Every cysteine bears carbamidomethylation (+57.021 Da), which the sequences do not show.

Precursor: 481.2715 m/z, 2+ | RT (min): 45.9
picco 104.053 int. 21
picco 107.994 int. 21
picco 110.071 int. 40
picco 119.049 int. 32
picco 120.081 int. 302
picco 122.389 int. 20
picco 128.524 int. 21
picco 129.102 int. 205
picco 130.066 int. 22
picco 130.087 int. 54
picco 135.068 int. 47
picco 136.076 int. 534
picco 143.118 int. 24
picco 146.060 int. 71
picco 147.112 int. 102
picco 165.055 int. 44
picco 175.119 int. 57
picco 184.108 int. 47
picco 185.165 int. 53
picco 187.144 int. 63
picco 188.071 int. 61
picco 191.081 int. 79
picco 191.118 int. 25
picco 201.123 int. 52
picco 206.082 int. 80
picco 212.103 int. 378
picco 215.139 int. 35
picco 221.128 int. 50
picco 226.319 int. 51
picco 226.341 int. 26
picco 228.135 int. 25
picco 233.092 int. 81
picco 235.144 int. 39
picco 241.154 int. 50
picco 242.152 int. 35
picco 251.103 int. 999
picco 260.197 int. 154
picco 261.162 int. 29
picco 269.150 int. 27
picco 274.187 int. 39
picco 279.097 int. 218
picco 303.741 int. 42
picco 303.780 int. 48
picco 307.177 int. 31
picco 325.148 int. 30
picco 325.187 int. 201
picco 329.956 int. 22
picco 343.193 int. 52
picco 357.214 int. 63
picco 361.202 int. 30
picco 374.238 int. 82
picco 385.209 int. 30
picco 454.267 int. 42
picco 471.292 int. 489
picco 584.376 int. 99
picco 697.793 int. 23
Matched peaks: 147.112 is y1; 260.197 is y2; 374.238 is y3; 471.292 is y4; 584.376 is y5; 279.097 is b2; 129.102 is y1-H2O; 130.087 is y1-NH3; 357.214 is y3-NH3; 454.267 is y4-NH3; 251.103 is a2; 184.108 is PN-CO internal; 212.103 is PN internal; 228.135 is NL internal; 325.187 is IPN internal; 136.076 is immonium Y
Sequences that fit:
1. DYVIPNLK (confidence 99%)
Modifications: none
Formula: C45H72N10O13
Precursor error: +0.4 ppm
Matched intensity: 66%
Bonds covered: 6 of 7
Neutral mass: 960.528 Da
Residues the ladder does not order: D1-Y2

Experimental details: The origin of the sample is Drosophila melanogaster. Recorded for this sample: extract: affinity pull-down. Digest: trypsin. Data were collected with HCD fragmentation on Q Exactive.